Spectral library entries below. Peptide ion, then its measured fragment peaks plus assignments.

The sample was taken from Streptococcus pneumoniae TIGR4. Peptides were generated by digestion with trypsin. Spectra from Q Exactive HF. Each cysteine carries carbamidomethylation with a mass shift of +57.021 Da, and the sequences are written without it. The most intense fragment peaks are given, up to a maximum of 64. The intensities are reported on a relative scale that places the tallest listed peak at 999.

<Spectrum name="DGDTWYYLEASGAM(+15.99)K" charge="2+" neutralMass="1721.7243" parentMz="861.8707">
<mz_array>129.102 132.080 136.075 145.060 159.092 173.055 175.120 198.087 216.098 217.083 230.149 231.683 260.138 270.123 285.081 288.109 294.149 301.183 322.153 327.134 353.122 358.206 371.123 389.133 422.207 429.141 442.178 445.239 503.295 509.235 512.186 513.206 516.274 529.210 531.192 547.227 557.202 559.260 580.283 586.336 632.340 645.317 646.334 709.323 710.314 758.401 759.414 818.410 819.381 822.404 921.476 985.473 1084.522 1148.545 1149.510</mz_array>
<intensity_array>247 197 339 200 885 405 227 237 196 295 279 154 416 266 138 852 278 235 202 295 186 640 728 840 519 198 246 607 227 534 286 224 617 227 203 207 373 185 420 166 434 351 178 440 165 666 212 393 160 448 999 591 882 447 222</intensity_array>
<ion>"y1-H2O" "" "Imm-Y" "a2" "Imm-W" "b2" "" "int ASG-H2O" "int ASG" "" "" "" "" "" "" "" "y2" "" "" "" "" "" "b4-H2O" "b4" "y4" "" "" "" "" "y5" "" "" "" "" "" "" "b5-H2O" "" "y6" "" "" "" "" "y7" "" "" "" "" "" "y8" "y9-CH4SO" "y9" "" "y10" ""</ion>
</Spectrum>
Est. probability: 99%

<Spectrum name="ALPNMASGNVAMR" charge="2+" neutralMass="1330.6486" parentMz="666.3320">
<mz_array>115.086 119.049 125.072 129.103 136.075 157.133 167.082 170.093 175.119 183.113 184.107 185.081 195.078 212.100 227.068 229.132 250.116 254.076 255.060 272.088 298.125 306.160 315.152 317.125 326.117 343.142 369.156 372.117 377.195 386.190 397.157 414.182 415.180 434.213 451.226 452.241 476.269 551.302 574.270 590.304 647.330 651.338 652.370 717.332 734.070 734.362 748.368 765.393 766.390 771.335 788.366 805.399 807.388 894.431 895.420 896.439 936.439 938.424 1033.462 1050.489 1051.475 1052.465 1061.461 1147.519</mz_array>
<intensity_array>29 26 38 27 120 186 138 33 195 32 134 93 29 999 28 37 64 32 50 133 65 64 51 24 108 257 83 47 103 28 56 79 26 32 50 49 63 37 102 35 260 26 28 32 39 735 48 59 75 29 28 654 49 52 83 31 424 56 45 299 133 53 32 130</intensity_array>
<ion>"" "" "" "" "" "a2" "" "" "y1" "" "" "" "" "" "" "" "" "" "" "" "" "y2" "" "int NMA" "" "int PNM" "" "" "y3" "" "" "int PNMA" "" "" "" "" "y4" "" "y11++" "y5" "y6" "" "" "y7-NH3" "" "y7" "" "" "" "" "y8-NH3" "y8" "" "" "" "" "y9" "" "y10-NH3" "y10" "" "" "" ""</ion>
</Spectrum>
Est. probability: 99%

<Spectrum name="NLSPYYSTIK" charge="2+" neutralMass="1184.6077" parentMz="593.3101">
<mz_array>84.081 86.097 87.099 129.102 136.076 141.102 147.112 155.117 183.111 185.129 200.140 201.122 211.107 213.126 220.633 228.134 233.128 261.122 355.066 448.281 483.231 611.334 713.416 756.446 757.439 808.019 871.443 958.487 972.551</mz_array>
<intensity_array>137 706 101 186 166 149 181 158 260 800 999 230 327 125 152 585 137 138 157 210 120 200 182 194 119 125 139 181 144</intensity_array>
<ion>"Imm-K-NH3" "Imm-L/I" "Imm-L/I iso1" "y1-H2O" "Imm-Y" "" "y1" "" "int LS-H2O" "" "a2" "int LS" "b2-NH3" "" "" "b2" "int PY-CO" "int PY" "" "y4" "" "y5" "" "" "" "" "y7" "y8" ""</ion>
</Spectrum>
Est. probability: 99%

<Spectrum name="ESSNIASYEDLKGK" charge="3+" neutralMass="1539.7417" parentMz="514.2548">
<mz_array>112.112 126.055 129.102 130.087 131.082 136.076 139.050 147.113 157.100 159.075 171.077 175.120 181.061 183.145 184.072 185.131 199.107 200.140 202.081 204.134 211.144 223.108 227.176 242.187 245.077 251.104 265.119 268.090 270.146 271.176 286.105 304.130 332.232 337.116 345.252 355.128 364.125 382.140 400.149 408.139 426.729 445.321 468.215 470.241 470.749 475.169 485.243 495.184 497.347 505.766 556.240 560.345 561.341 589.321 667.291 671.377 689.380 690.393 819.399 852.451 853.444 939.486 940.461 1010.527</mz_array>
<intensity_array>343 195 650 119 129 864 89 166 148 92 230 331 140 999 160 73 307 226 543 376 123 751 123 83 100 175 96 92 259 190 84 100 278 234 74 181 97 100 268 137 174 280 178 144 92 97 100 119 92 97 69 424 139 85 85 205 539 170 390 240 124 386 103 227</intensity_array>
<ion>"" "" "y1-H2O" "y1-NH3" "" "Imm-Y" "" "y1" "" "" "" "" "" "" "" "" "" "" "" "y2" "" "" "" "" "" "" "" "" "" "" "b3-H2O" "" "y3" "" "" "" "" "" "b4-H2O" "" "y7++" "y4" "" "y8++" "" "" "" "" "" "y9++" "" "y5" "" "" "" "y6-H2O" "y6" "" "" "y7" "" "y8" "" "y9"</ion>
</Spectrum>
Est. probability: 99%

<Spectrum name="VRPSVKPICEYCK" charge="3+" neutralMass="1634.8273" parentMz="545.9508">
<mz_array>123.853 129.102 130.101 133.045 136.073 147.113 183.148 186.123 187.129 211.141 220.260 226.154 239.150 244.166 245.169 256.175 283.140 284.144 290.078 301.150 412.253 430.282 440.257 470.205 485.220 511.335 539.322 556.352 667.428 759.272</mz_array>
<intensity_array>54 999 276 86 63 71 160 80 77 97 175 82 190 411 415 74 108 179 83 65 67 108 91 72 78 179 118 104 227 93</intensity_array>
<ion>"" "y1-H2O" "" "" "Imm-Y" "y1" "" "" "" "" "" "" "b2-NH3" "" "" "b2" "" "" "" "" "int PSVK" "b8-H2O++" "b4" "y3" "y7++" "a5" "b5" "" "b6" "y5"</ion>
</Spectrum>
Est. probability: 99%